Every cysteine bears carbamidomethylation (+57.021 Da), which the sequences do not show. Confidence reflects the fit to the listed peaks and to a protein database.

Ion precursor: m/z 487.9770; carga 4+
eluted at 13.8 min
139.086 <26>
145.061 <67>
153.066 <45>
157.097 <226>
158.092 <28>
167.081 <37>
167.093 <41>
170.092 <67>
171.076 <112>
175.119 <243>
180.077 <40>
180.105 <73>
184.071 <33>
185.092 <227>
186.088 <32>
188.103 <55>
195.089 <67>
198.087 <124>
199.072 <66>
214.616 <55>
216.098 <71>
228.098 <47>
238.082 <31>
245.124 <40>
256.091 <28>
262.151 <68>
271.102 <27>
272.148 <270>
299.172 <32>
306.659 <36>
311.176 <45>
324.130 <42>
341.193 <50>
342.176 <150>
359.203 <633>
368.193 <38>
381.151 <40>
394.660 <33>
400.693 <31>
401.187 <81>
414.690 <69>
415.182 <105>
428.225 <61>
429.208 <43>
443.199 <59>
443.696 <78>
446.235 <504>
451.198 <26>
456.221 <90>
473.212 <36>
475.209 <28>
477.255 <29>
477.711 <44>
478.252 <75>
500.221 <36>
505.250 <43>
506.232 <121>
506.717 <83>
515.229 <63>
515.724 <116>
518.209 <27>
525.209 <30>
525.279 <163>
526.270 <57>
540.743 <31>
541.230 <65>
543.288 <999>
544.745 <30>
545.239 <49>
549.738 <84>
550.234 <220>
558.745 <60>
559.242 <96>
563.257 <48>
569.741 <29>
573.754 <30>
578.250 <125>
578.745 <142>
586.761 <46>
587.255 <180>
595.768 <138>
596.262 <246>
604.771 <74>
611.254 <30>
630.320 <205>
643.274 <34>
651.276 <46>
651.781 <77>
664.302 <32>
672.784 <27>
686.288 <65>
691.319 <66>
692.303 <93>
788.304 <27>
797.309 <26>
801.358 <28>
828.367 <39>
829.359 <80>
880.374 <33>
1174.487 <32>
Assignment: QSLGHGQ(+0.98)HGSGSGQSPSPSR
ID confidence: 85%
Elemental formula: C77H121N29O31
Calculated mass: 1947.8783 Da
Error: +0.3 ppm
Matched intensity: 71%
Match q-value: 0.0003
Observed mass: 1947.879 Da
Fragment annotation:
175.119	y1
262.151	y2
359.203	y3
180.105	y3++
446.235	y4
543.288	y5
272.148	y5++
630.320	y6
216.098	b2
596.262	b13++
563.257	b18+++
158.092	y1-NH3
245.124	y2-NH3
341.193	y3-H2O
342.176	y3-NH3
428.225	y4-H2O
429.208	y4-NH3
214.616	y4-H2O++
525.279	y5-H2O
306.659	y6-H2O++
198.087	b2-H2O
199.072	b2-NH3
368.193	b4-H2O
505.250	b5-H2O
506.232	b5-NH3
691.319	b7-H2O
692.303	b7-NH3
828.367	b8-H2O
829.359	b8-NH3
414.690	b8-H2O++
415.182	b8-NH3++
443.199	b9-H2O++
443.696	b9-NH3++
515.229	b11-H2O++
515.724	b11-NH3++
558.745	b12-H2O++
559.242	b12-NH3++
1174.487	b13-NH3
587.255	b13-H2O++
651.781	b14-NH3++
188.103	a2
145.061	int. GS
157.097	int. SP-CO
167.081	int. SP-H2O
167.093	int. GH-CO
185.092	int. SP
186.088	int. GQ
195.089	int. GH
324.130	int. HGQ(+0.98)
381.151	int. GHGQ(+0.98)

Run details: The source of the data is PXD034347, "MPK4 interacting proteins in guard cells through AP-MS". Sample from Arabidopsis thaliana. Sample details: treatment: bait: anti-FLAG immunoprecipitation; extract: anti-FLAG immunoprecipitate. Proteins were proteolysed with trypsin. Instrument: Q Exactive (fragmentation by HCD).